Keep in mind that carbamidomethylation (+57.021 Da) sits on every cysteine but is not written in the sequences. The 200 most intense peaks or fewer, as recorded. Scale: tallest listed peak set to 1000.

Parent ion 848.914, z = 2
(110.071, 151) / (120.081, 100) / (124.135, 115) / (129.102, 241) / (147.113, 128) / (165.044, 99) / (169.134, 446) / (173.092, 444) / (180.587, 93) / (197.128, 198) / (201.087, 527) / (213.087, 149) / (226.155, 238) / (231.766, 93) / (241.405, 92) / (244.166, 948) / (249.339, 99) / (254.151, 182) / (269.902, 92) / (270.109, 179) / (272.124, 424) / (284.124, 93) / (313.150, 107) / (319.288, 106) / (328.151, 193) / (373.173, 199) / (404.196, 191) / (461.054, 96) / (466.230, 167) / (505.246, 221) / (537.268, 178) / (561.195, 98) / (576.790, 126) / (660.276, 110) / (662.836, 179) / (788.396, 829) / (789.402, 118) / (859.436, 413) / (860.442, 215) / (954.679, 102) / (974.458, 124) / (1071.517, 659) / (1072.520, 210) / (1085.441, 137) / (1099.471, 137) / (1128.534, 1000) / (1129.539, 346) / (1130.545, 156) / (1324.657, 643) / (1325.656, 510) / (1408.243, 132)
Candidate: AEATPVGPDAPSVTCPK
Match confidence: 99%
Molecular formula: C72H117N19O26S
Monoisotopic mass: 1695.8138 Da
Explained intensity: 82%
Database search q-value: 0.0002
Residues the ladder does not order: A1-E2, P5-V6, P11-V13
Peak labels: 129.102 y1-H2O+ | 147.113 y1+ | 169.134 internal PV-CO | 173.092 a2+ | 197.128 internal PV | 201.087 b2+ | 213.087 internal PD | 226.155 y2-H2O+ | 244.166 y2+ | 254.151 internal PVG | 270.109 internal GPD | 272.124 b3+ | 284.124 internal PDA | 373.173 b4+ | 404.196 y3+ | 466.230 internal PVGPD | 505.246 y4+ | 537.268 internal PVGPDA | 662.836 y13++ | 788.396 y7+ | 789.402 y7+ isotope | 859.436 y8+ | 860.442 y8+ isotope | 974.458 y9+ | 1071.517 y10+ | 1072.520 y10+ isotope | 1128.534 y11+ | 1129.539 y11+ isotope | 1130.545 y11+ 2nd isotope | 1324.657 y13+ | 1325.656 y13+ isotope

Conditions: The peptides result from digestion with trypsin. Recorded on Q Exactive.